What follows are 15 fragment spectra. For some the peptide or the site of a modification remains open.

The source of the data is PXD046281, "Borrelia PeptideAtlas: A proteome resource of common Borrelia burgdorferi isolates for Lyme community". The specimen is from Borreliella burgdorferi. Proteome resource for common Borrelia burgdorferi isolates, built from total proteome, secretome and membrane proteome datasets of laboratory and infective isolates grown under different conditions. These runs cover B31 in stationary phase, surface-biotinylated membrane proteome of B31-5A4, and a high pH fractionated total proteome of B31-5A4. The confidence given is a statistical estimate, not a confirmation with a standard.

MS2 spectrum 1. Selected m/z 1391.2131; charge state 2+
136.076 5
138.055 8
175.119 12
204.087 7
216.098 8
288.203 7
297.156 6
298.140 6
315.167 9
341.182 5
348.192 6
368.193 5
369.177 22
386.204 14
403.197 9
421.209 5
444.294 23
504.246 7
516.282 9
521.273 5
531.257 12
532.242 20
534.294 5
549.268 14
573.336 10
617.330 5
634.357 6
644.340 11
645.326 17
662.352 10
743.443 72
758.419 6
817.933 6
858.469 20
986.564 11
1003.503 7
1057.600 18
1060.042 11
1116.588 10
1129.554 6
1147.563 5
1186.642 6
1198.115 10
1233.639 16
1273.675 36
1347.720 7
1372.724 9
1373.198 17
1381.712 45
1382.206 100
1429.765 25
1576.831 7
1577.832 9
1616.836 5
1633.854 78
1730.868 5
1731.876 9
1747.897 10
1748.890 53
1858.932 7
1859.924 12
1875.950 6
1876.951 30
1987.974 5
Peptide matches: none found
Precursor neutral mass: 2780.412 Da

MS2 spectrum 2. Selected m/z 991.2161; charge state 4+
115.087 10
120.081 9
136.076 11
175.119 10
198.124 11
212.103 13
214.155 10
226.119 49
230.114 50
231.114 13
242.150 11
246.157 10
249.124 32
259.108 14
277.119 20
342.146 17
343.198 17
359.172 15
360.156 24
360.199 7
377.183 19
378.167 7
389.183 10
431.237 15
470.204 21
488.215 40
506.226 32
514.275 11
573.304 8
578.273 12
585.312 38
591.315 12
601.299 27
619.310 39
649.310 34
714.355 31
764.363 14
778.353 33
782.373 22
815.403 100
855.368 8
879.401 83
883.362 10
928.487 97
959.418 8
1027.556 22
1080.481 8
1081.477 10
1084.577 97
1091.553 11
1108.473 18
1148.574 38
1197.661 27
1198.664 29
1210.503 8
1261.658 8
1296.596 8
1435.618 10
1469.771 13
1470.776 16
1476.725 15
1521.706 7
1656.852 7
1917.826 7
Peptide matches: unknown
Precursor neutral mass: 3960.835 Da

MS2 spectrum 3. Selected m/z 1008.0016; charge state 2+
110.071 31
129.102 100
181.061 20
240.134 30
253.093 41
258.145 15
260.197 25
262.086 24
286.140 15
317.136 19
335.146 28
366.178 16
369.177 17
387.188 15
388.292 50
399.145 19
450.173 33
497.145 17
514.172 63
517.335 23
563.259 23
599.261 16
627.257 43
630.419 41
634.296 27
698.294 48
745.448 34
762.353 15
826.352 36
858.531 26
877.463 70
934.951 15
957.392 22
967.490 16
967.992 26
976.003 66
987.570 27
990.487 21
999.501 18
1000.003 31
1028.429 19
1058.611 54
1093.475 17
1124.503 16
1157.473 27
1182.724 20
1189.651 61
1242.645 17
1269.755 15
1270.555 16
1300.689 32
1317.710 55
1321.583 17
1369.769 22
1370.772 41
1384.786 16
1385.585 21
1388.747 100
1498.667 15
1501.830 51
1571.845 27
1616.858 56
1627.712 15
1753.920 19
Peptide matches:
#1 NM[Oxidation]HDLAQMAEIDLEKIK | 0.99
Formula: C85H143N23O29S2; Precursor neutral mass: 2013.989 Da; Residues the ladder does not order: N1-M2
Fragment matches: {"y2": 260.197, "y3": 388.292, "y4": 517.335, "y5": 630.419, "y6": 745.448, "y7": 858.531, "y8": 987.570, "y9": 1058.611, "y10": 1189.651, "y11": 1317.710, "y12": 1388.747, "y13": 1501.830, "y14": 1616.858, "y15": 1753.920, "y15 2+": 877.463, "b2": 262.086, "b3": 399.145, "b4": 514.172, "b5": 627.257, "b6": 698.294, "b7": 826.352, "b8": 957.392, "b9": 1028.429, "b10": 1157.473, "b11": 1270.555, "b12": 1385.585, "b13": 1498.667, "b14": 1627.712, "b16 2+": 934.951, "y1-H2O": 129.102, "y11-NH3": 1300.689, "b3-CH4SO": 335.146, "b4-CH4SO": 450.173, "b4-NH3": 497.145, "b5-CH4SO": 563.259, "b6-CH4SO": 634.296, "b7-CH4SO": 762.353, "b10-CH4SO": 1093.475, "b12-CH4SO": 1321.583, "a5": 599.261, "prec-CH4SO 2+": 976.003, "int(EK-H2O)": 240.134, "int(HD)": 253.093, "int(EK)": 258.145, "int(HDL)": 366.178, "H immonium": 110.071}

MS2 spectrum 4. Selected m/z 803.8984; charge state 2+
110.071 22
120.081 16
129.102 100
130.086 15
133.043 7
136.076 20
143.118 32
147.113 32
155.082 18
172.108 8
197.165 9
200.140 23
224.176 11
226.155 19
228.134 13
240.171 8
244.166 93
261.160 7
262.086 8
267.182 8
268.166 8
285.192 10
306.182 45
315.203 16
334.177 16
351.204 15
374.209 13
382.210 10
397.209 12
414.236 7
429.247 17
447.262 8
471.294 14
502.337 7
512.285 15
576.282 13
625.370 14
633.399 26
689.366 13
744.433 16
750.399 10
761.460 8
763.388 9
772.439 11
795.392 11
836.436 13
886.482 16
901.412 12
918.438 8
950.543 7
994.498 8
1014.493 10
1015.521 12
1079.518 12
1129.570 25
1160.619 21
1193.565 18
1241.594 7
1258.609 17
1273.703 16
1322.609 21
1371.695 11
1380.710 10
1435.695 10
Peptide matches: no peptide assigned
Precursor neutral mass: 1605.782 Da

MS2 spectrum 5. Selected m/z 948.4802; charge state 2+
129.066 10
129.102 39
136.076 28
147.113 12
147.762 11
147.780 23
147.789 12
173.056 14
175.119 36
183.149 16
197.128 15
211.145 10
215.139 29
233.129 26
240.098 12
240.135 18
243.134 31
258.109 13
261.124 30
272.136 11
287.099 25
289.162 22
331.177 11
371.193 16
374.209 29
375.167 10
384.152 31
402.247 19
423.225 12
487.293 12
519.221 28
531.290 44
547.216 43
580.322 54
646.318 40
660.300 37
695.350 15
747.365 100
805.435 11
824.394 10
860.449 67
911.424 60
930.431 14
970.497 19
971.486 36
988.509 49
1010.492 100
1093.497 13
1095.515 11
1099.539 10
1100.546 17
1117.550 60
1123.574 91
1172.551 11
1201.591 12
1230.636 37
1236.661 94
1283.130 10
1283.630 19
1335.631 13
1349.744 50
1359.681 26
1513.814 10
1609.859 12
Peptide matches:
#1 [Acetyl]-EN[Deamidated]PYLLIVSEN[Deamidated]GYGKR | 0.90
Formula: C85H130N20O29; Precursor neutral mass: 1894.946 Da; Residues the ladder does not order: E1-N2, P3-Y4, G12-K15
Fragment matches: {"y1": 175.119, "y5": 580.322, "y6": 695.350, "y7": 824.394, "y8": 911.424, "y9": 1010.492, "y10": 1123.574, "y11": 1236.661, "y12": 1349.744, "y14": 1609.859, "y14 2+": 805.435, "b10": 1201.591, "int(PYL)": 374.209, "int(PYLL)": 487.293, "Y immonium": 136.076}

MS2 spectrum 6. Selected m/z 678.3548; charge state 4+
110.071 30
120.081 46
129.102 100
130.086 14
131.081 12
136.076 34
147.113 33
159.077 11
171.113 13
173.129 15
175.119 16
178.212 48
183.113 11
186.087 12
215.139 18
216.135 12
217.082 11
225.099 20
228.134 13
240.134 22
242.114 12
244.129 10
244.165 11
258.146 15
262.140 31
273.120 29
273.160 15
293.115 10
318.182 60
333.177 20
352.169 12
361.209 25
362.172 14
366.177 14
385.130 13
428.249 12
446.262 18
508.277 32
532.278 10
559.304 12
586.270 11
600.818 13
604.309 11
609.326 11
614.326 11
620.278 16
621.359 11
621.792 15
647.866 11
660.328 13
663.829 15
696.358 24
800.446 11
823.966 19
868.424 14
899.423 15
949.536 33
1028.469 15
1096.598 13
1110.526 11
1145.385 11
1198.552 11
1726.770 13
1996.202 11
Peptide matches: none found
Precursor neutral mass: 2709.390 Da

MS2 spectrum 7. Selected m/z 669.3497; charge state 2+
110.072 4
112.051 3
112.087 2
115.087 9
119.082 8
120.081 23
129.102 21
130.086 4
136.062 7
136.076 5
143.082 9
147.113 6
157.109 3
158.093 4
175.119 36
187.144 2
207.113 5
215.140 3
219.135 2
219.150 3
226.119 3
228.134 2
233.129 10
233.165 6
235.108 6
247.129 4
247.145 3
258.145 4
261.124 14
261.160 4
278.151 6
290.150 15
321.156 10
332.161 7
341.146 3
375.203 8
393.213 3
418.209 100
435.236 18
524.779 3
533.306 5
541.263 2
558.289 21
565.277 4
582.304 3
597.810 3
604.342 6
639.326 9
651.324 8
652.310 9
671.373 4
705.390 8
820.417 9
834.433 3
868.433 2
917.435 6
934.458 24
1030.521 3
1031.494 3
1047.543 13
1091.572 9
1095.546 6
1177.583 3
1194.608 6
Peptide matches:
#1 [Acetyl]-VFLNDTAGSNKK isolated at M+2 | 0.99
Formula: C58H94N16O20; Precursor neutral mass: 1336.685 Da (M+2 peak); Residues the ladder does not order: G8-K11
Fragment matches: {"y1": 147.113, "y5": 533.306, "y6": 604.342, "y7": 705.390, "y8": 820.417, "y9": 934.458, "y10": 1047.543, "y11": 1194.608, "y11 2+": 597.810, "y1-H2O": 129.102, "y1-NH3": 130.086, "y9-NH3": 917.435, "y10-NH3": 1030.521, "y11-NH3": 1177.583, "a2": 261.160, "int(FLN)": 375.203, "F immonium": 120.081}

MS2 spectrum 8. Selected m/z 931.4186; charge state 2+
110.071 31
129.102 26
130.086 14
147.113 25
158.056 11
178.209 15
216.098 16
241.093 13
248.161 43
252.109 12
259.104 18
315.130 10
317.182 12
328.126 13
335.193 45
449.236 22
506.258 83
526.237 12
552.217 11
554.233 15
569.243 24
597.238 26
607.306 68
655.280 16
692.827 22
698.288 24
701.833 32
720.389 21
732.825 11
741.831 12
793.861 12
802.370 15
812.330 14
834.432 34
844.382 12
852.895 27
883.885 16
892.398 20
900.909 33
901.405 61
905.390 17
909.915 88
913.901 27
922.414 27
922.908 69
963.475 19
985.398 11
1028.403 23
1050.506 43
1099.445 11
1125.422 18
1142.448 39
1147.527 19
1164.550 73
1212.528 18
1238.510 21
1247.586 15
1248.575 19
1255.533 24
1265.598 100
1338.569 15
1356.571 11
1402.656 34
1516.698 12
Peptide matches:
#1 [Acetyl]-N[Deamidated]TSNHTNSENLTGNSTK | 0.99
Formula: C72H116N24O34; Precursor neutral mass: 1860.823 Da; Residues the ladder does not order: none
Fragment matches: {"y1": 147.113, "y2": 248.161, "y3": 335.193, "y4": 449.236, "y5": 506.258, "y6": 607.306, "y7": 720.389, "y8": 834.432, "y9": 963.475, "y10": 1050.506, "y11": 1164.550, "y12": 1265.598, "y13": 1402.656, "y13 2+": 701.833, "y14": 1516.698, "y15 2+": 802.370, "y16 2+": 852.895, "b12": 1356.571, "y1-H2O": 129.102, "y1-NH3": 130.086, "y3-H2O": 317.182, "y11-NH3": 1147.527, "y12-H2O": 1247.586, "y12-NH3": 1248.575, "y13-H2O 2+": 692.827, "y15-NH3 2+": 793.861, "y16-NH3 2+": 844.382, "b12-H2O": 1338.569, "prec-H2O 2+": 922.414, "prec-NH3 2+": 922.908, "int(TN)": 216.098, "int(GNS-H2O)": 241.093, "int(NH)": 252.109, "int(GNS)": 259.104, "H immonium": 110.071}

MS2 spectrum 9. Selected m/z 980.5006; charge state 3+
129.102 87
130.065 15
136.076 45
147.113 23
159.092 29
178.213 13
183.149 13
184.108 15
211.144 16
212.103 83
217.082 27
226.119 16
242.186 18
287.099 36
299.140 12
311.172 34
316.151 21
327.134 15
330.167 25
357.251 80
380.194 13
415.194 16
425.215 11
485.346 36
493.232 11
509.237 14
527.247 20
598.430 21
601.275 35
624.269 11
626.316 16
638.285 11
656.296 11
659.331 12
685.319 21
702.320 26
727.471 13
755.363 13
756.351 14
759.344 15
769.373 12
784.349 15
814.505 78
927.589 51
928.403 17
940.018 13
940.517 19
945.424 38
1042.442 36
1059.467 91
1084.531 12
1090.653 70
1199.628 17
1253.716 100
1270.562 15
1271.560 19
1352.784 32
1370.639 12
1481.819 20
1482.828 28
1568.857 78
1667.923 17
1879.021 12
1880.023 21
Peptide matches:
#1 [Acetyl]-NDKW[Oxidation]TGWNPNVSEVYYLSELKPIK isolated at M+1 | 0.60
#2 [Acetyl]-NDKWTGW[Oxidation]NPNVSEVYYLSELKPIK isolated at M+1 | 0.30
Precursor neutral mass: 2938.480 Da (M+1 peak)
Fragment matches under the best match: {"y1": 147.113, "y3": 357.251, "y4": 485.346, "y5": 598.430, "y6": 727.471, "y7": 814.505, "y8": 927.589, "y9": 1090.653, "y10": 1253.716, "y11": 1352.784, "y12": 1481.819, "y13": 1568.857, "y14": 1667.923, "y16": 1879.021, "y16 2+": 940.018, "y1-H2O": 129.102, "y2-H2O": 242.186, "b7-H2O": 928.403, "b8-H2O": 1042.442, "int(PI-CO)": 183.149, "int(NP-CO)": 184.108, "int(PI)": 211.144, "int(NP)": 212.103, "int(SE)": 217.082, "int(YY-CO)": 299.140, "int(PNV)": 311.172, "int(VSE)": 316.151, "int(YY)": 327.134, "int(LSE)": 330.167, "int(NPNV)": 425.215, "int(YLSE)": 493.232, "int(YYLS)": 527.247, "int(PNVSEV)": 626.316, "Y immonium": 136.076, "W immonium": 159.092, "y16 2+ isotope": 940.517, "y12 isotope": 1482.828, "y16 isotope": 1880.023}

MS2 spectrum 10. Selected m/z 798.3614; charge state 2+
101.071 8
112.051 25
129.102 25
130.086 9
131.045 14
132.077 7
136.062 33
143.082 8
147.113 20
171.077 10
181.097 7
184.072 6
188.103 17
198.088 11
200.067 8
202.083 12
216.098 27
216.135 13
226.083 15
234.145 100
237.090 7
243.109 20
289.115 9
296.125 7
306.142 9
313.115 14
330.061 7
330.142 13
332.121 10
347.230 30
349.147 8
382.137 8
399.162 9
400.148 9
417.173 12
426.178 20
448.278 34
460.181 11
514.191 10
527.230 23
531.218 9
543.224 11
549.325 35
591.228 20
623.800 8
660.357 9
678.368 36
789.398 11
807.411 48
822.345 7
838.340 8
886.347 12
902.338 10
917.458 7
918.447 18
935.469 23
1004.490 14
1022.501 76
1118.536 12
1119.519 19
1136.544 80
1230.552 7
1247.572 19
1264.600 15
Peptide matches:
#1 [Acetyl]-SSNQNSQEETTISK isolated at M+1 | 0.85
#2 [Acetyl]-SSN[Deamidated]QNSQEETTISK | 0.05
Formula: C62H103N19O30; Precursor neutral mass: 1594.708 Da (M+1 peak); Residues the ladder does not order: S1-N3
Fragment matches under the best match: {"y1": 147.113, "y2": 234.145, "y3": 347.230, "y4": 448.278, "y5": 549.325, "y6": 678.368, "y7": 807.411, "y8": 935.469, "y9": 1022.501, "y10": 1136.544, "y11": 1264.600, "y1-H2O": 129.102, "y1-NH3": 130.086, "y2-H2O": 216.135, "y6-H2O": 660.357, "y7-H2O": 789.398, "y8-H2O": 917.458, "y8-NH3": 918.447, "y9-H2O": 1004.490, "y10-H2O": 1118.536, "y10-NH3": 1119.519, "y11-NH3": 1247.572, "y11-H2O 2+": 623.800, "b3-H2O": 313.115, "int(SN-H2O)": 184.072, "int(SQ-CO)": 188.103, "int(SQ-H2O)": 198.088, "int(SN)": 202.083, "int(SQ)": 216.098, "int(NQ)": 243.109, "int(SNQ)": 330.142, "Q immonium": 101.071}

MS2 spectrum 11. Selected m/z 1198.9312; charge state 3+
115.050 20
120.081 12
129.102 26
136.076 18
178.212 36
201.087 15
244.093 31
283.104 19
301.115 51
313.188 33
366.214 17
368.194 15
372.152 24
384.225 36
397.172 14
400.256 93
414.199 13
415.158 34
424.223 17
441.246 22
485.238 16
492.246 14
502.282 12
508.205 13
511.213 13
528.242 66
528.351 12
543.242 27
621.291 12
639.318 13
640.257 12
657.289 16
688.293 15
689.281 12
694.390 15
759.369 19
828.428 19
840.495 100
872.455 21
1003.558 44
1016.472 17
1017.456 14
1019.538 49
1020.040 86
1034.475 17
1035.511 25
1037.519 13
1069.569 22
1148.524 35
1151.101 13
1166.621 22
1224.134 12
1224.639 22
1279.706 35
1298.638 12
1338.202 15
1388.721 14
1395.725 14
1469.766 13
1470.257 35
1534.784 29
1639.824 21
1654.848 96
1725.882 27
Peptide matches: unidentified
Precursor neutral mass: 3593.772 Da

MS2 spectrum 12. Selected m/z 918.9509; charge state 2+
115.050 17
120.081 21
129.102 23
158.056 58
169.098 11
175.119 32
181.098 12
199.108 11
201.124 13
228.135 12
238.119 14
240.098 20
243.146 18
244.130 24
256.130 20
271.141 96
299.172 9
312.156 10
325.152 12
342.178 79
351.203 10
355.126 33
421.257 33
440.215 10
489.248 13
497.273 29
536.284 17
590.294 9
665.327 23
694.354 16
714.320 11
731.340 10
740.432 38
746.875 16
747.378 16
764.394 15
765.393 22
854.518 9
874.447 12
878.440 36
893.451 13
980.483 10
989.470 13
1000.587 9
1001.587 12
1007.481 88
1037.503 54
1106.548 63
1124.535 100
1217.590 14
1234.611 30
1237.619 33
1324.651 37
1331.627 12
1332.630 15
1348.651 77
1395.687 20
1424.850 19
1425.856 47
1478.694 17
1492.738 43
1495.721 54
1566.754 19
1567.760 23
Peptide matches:
#1 [Acetyl]-N[Deamidated]IAFNQVENVEDFVR | 0.90
Formula: C81H121N21O28; Precursor neutral mass: 1835.887 Da; Residues the ladder does not order: N1-I2, F13-V14
Fragment matches: {"y1": 175.119, "y3": 421.257, "y4": 536.284, "y5": 665.327, "y6": 764.394, "y7": 878.440, "y8": 1007.481, "y9": 1106.548, "y10": 1234.611, "y11": 1348.651, "y12": 1495.721, "y13": 1566.754, "b6": 731.340, "y8-H2O": 989.470, "y10-NH3": 1217.590, "y11-NH3": 1331.627, "y12-NH3": 1478.694, "int(QV)": 228.135, "int(NQV)": 342.178, "int(FNQV)": 489.248, "F immonium": 120.081, "y11-NH3 isotope": 1332.630, "y13 isotope": 1567.760}

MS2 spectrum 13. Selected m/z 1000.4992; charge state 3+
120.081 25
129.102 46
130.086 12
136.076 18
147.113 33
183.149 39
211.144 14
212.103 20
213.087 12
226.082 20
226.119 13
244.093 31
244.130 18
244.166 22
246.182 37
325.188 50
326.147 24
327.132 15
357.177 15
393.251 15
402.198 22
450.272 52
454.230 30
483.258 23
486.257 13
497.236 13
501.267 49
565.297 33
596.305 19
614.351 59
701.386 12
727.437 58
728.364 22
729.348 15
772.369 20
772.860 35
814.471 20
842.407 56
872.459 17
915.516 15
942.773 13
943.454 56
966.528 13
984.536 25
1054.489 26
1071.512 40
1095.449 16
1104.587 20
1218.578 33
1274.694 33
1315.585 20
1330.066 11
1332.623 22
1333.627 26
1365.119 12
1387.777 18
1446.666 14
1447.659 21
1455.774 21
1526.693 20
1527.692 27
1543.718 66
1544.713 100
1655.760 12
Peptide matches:
#1 TGDKVIISTSPINEPNNFQTNYDGFVK isolated at M+1 | 0.85
Formula: C133H204N34O45; Precursor neutral mass: 2998.476 Da (M+1 peak); Residues the ladder does not order: T1-K4, S10-E14
Fragment matches: {"y1": 147.113, "y2": 246.182, "y3": 393.251, "y4": 450.272, "y5": 565.297, "y6": 728.364, "y7": 842.407, "y8": 943.454, "y9": 1071.512, "y10": 1218.578, "y11": 1332.623, "y12": 1446.666, "y13": 1543.718, "y13 2+": 772.369, "b4": 402.198, "b5": 501.267, "b6": 614.351, "b7": 727.437, "b8": 814.471, "b9": 915.516, "b14": 1455.774, "y1-H2O": 129.102, "y1-NH3": 130.086, "y9-NH3": 1054.489, "y13-NH3": 1526.693, "b5-H2O": 483.258, "b10-H2O": 984.536, "int(PI-CO)": 183.149, "int(PI)": 211.144, "int(PN)": 212.103, "int(NE-H2O)": 226.082, "int(NE)": 244.093, "int(DK)": 244.130, "int(PIN)": 325.188, "int(PNN)": 326.147, "int(INE)": 357.177, "int(PINE)": 454.230, "F immonium": 120.081, "Y immonium": 136.076, "y13 2+ isotope": 772.860, "y11 isotope": 1333.627, "y12 isotope": 1447.659, "y13-NH3 isotope": 1527.692, "y13 isotope": 1544.713}

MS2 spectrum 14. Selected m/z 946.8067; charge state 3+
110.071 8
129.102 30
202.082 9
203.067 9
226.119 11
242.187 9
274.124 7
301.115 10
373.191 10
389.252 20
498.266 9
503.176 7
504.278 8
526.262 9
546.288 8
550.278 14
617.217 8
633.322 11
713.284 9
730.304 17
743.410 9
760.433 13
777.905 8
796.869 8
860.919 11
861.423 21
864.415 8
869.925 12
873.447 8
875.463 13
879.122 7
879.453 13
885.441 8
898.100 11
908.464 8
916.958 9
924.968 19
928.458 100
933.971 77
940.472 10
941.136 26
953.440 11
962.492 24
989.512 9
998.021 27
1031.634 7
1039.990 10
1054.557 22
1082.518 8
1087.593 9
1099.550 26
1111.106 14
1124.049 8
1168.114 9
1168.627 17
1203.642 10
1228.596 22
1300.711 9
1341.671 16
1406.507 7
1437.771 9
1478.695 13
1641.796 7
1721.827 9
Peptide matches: unidentified
Precursor neutral mass: 2837.398 Da

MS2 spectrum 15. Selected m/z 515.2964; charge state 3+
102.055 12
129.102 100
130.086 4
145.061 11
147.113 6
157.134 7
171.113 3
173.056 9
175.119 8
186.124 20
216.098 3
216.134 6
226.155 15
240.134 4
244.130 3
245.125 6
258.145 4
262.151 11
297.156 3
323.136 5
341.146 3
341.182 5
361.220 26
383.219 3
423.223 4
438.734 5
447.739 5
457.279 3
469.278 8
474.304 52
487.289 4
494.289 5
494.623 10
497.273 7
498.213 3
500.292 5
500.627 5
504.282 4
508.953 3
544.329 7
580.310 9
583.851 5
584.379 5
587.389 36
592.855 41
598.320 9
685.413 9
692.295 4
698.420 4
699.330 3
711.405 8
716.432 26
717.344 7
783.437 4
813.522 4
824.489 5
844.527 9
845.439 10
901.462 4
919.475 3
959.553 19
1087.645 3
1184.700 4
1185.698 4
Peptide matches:
#1 [Acetyl]-EGKPKDKEILVSR isolated at M+3 | 0.99
Formula: C67H117N19O22; Precursor neutral mass: 1542.867 Da (M+3 peak); Residues the ladder does not order: G2-K3
Fragment matches: {"y1": 175.119, "y2": 262.151, "y3": 361.220, "y4": 474.304, "y5": 587.389, "y6": 716.432, "y7": 844.527, "y8": 959.553, "y9": 1087.645, "y9 2+": 544.329, "y10": 1184.700, "y10 2+": 592.855, "y12 2+": 685.413, "y2-NH3": 245.125, "y4-NH3": 457.279, "y6-H2O": 698.420, "y10-H2O 2+": 583.851, "int(GK)": 186.124, "int(KD-CO)": 216.134, "int(KP)": 226.155, "int(KE-H2O)": 240.134, "int(KD)": 244.130, "int(KE)": 258.145, "int(PKD)": 341.182, "int(KPKD)": 469.278, "int(PKDKE)": 598.320, "int(PKDKEI)": 711.405, "E immonium": 102.055, "y10 isotope": 1185.698}